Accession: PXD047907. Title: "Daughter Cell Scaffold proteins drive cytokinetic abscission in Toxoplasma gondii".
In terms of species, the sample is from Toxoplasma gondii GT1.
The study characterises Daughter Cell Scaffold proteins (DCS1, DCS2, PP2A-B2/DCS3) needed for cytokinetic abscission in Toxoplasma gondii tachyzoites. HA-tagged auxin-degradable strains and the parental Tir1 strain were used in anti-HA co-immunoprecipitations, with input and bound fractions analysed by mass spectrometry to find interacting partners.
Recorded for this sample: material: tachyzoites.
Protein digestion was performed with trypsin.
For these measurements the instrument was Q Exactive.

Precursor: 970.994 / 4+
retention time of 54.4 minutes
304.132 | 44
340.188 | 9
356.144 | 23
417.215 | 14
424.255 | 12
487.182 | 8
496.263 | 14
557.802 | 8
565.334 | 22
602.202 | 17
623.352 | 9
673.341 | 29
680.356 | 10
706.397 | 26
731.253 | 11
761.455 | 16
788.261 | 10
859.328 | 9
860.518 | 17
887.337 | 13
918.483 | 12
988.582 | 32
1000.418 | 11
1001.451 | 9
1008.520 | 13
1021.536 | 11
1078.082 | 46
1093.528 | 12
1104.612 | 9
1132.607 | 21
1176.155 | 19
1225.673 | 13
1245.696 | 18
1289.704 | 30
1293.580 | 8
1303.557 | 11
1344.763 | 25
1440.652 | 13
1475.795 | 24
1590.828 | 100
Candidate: RGPANPLPDTIIVMDPKPEIPVVQPEEMDEGVLGPM
Certainty: highly likely, 90%
Other candidates: none
PTMs: none | Elemental formula: C171H278N42O54S3 | Bonds covered: 15 of 35 | Protein: 40S ribosomal protein S3 (TGGT1_232300, S7V3B5) | Species: Toxoplasma gondii | Measured neutral mass: 3879.947 Da | Order taken from the database: R1-N5, P6-L7, P8-D9, T10-I11, P16-E19, P21-V22, P25-V32, G34-M36
Peaks accounted for:
304.132 y3
340.188 internal-PEI
356.144 internal-PEE
417.215 y4
424.255 internal-PVVQ
487.182 internal-PEEM
496.263 b5
557.802 b11-H2O^2
565.334 internal-PKPEI
623.352 b12^2
706.397 b7
731.253 internal-PEEMDE
918.483 b9
1021.536 b19^2
1078.082 b20^2
1104.612 a11
1132.607 b11
1176.155 b22^2
1225.673 b23^2
1245.696 b12
1289.704 b24^2
1303.557 y12
1344.763 b13
1475.795 b14
1590.828 b15